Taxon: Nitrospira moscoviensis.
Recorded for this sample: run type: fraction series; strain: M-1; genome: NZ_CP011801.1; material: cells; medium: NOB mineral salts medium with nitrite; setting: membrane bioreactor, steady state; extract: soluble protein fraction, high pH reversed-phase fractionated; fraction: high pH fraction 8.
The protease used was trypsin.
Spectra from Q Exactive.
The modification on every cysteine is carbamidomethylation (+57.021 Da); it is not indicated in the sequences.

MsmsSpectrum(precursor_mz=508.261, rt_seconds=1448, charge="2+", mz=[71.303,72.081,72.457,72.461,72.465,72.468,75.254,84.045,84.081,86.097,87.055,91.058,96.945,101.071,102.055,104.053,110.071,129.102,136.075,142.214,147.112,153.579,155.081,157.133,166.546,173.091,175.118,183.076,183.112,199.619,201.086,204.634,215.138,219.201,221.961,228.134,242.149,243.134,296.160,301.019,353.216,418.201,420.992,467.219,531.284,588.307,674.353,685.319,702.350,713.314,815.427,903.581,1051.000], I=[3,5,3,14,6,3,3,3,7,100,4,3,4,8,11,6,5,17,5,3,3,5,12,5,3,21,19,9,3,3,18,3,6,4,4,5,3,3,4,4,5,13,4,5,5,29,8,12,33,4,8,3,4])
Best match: EALNGLNER
Estimated probability: 99%
Modified residues: none; Cleavages seen: 6 of 8; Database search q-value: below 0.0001; Source protein: Putative Tol-Pal system protein YbgF (Modular protein) (NITMOv2_3694, A0A0K2GGL8); Species: Nitrospira moscoviensis; Observed mass: 1014.507 Da; Order not fixed by the main ion series: E1-A2, N7-E8
Annotation:
175.118  y1
418.201  y3
531.284  y4
588.307  y5
702.350  y6
815.427  y7
201.086  b2
685.319  y6-NH3
183.076  b2-H2O
296.160  b3-H2O
467.219  b5-H2O
102.055  a1
173.091  a2
228.134  internal-LN
84.045  immonium E-H2O
86.097  immonium L/I
87.055  immonium N